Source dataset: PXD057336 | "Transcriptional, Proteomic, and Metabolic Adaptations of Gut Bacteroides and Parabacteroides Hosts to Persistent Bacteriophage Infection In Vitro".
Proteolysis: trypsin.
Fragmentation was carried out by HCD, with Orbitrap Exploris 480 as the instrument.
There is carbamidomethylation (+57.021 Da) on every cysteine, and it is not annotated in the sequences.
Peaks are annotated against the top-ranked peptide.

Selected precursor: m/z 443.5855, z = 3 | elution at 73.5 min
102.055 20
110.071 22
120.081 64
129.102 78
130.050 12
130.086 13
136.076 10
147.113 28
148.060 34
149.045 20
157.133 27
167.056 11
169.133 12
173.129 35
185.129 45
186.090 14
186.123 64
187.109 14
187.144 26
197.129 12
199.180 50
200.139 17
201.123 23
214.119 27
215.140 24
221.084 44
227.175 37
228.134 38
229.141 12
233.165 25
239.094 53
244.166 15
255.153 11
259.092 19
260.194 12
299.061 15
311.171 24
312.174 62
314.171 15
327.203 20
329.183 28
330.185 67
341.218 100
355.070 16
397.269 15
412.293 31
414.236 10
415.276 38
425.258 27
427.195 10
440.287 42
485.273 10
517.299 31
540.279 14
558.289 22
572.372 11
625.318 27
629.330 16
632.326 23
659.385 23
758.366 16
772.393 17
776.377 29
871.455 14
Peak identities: y1 at 148.060, y5 at 517.299, y6 at 632.326, y8 at 776.377, b2 at 227.175, b3 at 341.218, b4 at 440.287, y1-H2O at 130.050, y3-H2O at 314.171, y8-H2O at 758.366, y9-H2O at 871.455, a2 at 199.180, a4 at 412.293, internal INV at 327.203, internal DGKL at 414.236, immonium E at 102.055
Likeliest peptide: IINVLGSDGKLAE
Confidence in the match: 0.99
Other contenders: -
PTMs: none; Elemental formula: C58H101N15O20; Monoisotopic mass: 1327.7347 Da; Matched intensity: 28%; Bond coverage: 7 of 12; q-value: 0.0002; Measured neutral mass: 1327.735 Da; Stretches of unproven order: G6-S7, G9-A12